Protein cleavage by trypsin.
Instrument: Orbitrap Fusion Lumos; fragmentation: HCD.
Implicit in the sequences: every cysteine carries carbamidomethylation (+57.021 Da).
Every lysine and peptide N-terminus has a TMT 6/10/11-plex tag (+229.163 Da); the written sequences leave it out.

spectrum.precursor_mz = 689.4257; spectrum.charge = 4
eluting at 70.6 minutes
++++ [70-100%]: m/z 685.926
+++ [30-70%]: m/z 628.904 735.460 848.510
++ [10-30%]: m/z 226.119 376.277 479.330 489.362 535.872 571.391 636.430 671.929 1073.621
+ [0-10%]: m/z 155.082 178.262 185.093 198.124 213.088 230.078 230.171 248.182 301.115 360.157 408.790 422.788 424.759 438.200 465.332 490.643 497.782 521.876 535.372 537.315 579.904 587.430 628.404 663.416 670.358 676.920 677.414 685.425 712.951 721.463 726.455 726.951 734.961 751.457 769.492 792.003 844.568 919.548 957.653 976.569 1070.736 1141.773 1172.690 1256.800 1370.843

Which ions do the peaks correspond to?
155.082 is int(PG) | 185.093 is int(PD-CO) | 213.088 is int(PD) | 226.119 is int(PGA) | 230.078 is int(DN) | 230.171 is tag ion | 301.115 is int(ADN) | 360.157 is int(PDF) | 376.277 is y1 | 422.788 is b4++ | 424.759 is y5++ | 438.200 is int(PGAPD) | 479.330 is b5++ | 489.362 is y2 | 535.872 is b6++ | 537.315 is y8++ | 571.391 is b7++ | 587.430 is b1 | 628.904 is b8++ | 636.430 is y3 | 676.920 is b9-H2O++ | 677.414 is b9-NH3++ | 685.926 is b9++ | 726.455 is b10-H2O++ | 726.951 is b10-NH3++ | 735.460 is b10++ | 751.457 is y4 | 792.003 is b11++ | 844.568 is b4 | 848.510 is y5 | 919.548 is y6 | 957.653 is b5 | 976.569 is y7 | 1070.736 is b6 | 1073.621 is y8 | 1141.773 is b7 | 1172.690 is y9 | 1256.800 is b8 | 1370.843 is b9

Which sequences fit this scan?
KGTVLLADNVIVPGAPDFLK (confidence 0.99)

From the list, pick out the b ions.
b1, b4, b5, b6, b7, b8, b9, b10 and b11.

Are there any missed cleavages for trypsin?
1, located after K1.

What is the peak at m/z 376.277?
The signal at m/z 376.277 corresponds to y1, namely the last residue (K), charge 1+.